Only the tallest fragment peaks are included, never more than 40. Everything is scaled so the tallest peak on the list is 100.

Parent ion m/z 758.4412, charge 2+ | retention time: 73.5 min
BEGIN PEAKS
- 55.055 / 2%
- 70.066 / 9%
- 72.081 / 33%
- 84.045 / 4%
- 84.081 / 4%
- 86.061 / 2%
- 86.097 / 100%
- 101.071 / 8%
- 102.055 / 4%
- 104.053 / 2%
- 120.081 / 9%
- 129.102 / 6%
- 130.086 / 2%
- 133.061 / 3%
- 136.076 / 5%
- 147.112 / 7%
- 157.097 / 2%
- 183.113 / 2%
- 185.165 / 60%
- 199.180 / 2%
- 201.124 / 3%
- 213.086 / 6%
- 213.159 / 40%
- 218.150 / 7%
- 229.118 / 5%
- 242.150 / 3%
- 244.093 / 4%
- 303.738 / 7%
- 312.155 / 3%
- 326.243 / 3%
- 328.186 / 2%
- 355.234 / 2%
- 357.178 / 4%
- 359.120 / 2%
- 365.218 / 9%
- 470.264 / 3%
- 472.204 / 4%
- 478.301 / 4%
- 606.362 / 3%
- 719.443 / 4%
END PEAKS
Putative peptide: LVLDQDILQIFAK
Match confidence: 0.99
Lower-ranked matches: none close
Matched intensity: 86%; Cleavages seen: 8 of 12; Measured neutral mass: 1514.868 Da
Interpreted peaks:
* 72.081 = immonium V
* 84.045 = immonium Q-NH3
* 84.081 = immonium K-NH3
* 86.097 = immonium L/I
* 101.071 = immonium Q
* 120.081 = immonium F
* 129.102 = y1-H2O
* 130.086 = y1-NH3
* 147.112 = y1
* 185.165 = a2
* 201.124 = y2-NH3
* 213.159 = b2
* 218.150 = y2
* 229.118 = int(LD)
* 242.150 = int(LQ)
* 244.093 = int(DQ)
* 326.243 = b3
* 328.186 = int(VLD)
* 355.234 = int(ILQ)
* 357.178 = int(LDQ)
* 359.120 = int(DQD)
* 365.218 = y3
* 472.204 = int(LDQD)
* 478.301 = y4
* 606.362 = y5
* 719.443 = y6

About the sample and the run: This one is from Fructobacillus tropaeoli. Recorded for this sample: strain: CRL 2034; material: cell-free extract; medium: MRSf; time: 24 h growth; extract: size-exclusion chromatography selenium peak fraction, trypsin digest. Protease for the digest: trypsin. Instrument = Q Exactive HF; fragmentation = HCD.